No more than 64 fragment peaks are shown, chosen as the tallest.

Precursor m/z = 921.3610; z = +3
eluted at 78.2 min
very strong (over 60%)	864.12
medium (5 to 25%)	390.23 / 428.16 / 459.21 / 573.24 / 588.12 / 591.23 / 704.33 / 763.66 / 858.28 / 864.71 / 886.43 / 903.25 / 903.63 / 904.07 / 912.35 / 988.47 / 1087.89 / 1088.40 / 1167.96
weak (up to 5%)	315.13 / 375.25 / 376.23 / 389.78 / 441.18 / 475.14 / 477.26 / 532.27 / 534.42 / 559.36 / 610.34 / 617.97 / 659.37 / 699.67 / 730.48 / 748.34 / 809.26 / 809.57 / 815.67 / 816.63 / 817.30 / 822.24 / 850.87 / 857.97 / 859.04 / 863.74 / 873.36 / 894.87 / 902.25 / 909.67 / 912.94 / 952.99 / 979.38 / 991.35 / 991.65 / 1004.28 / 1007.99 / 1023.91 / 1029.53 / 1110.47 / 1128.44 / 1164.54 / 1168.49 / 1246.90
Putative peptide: GDPGTC(cam)C(cam)GSVNMQSFC(cam)C(cam)PHFSTGAK - 0.99
Calculated monoisotopic mass: 2761.0811 Da | Share of listed intensity explained: 43% | Cleavages seen: 8 of 24 | Source protein: Uncharacterized protein (AB1Y20_020876, A0AB34JWJ4) | Protein positions: 39-63 | Measured neutral mass: 2761.061 Da | Stretches of unproven order: G1-D2, P3-T5, S9-V10, N11-F15, C16-H19, F20-K25
Marked peaks:
ion	m/z
y6	610.34
y10	1164.54
y15++	886.43
y15+++	591.23
y17++	979.38
y18++	1007.99
y20++	1167.96
y23+++	864.12
b5	428.16
b6	588.12
b7	748.34
b10	991.35

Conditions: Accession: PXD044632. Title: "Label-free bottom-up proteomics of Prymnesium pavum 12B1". Sample origin: Prymnesium parvum. Conditions of this sample: strain: 12B1; material: lyophilized cell pellet; extract: tryptic peptides (urea/SDS lysate). The proteins had been digested by trypsin. MS2 spectra: CID, acquired on Orbitrap Fusion. Fragment masses are of low resolution, good to about 0.5 m/z.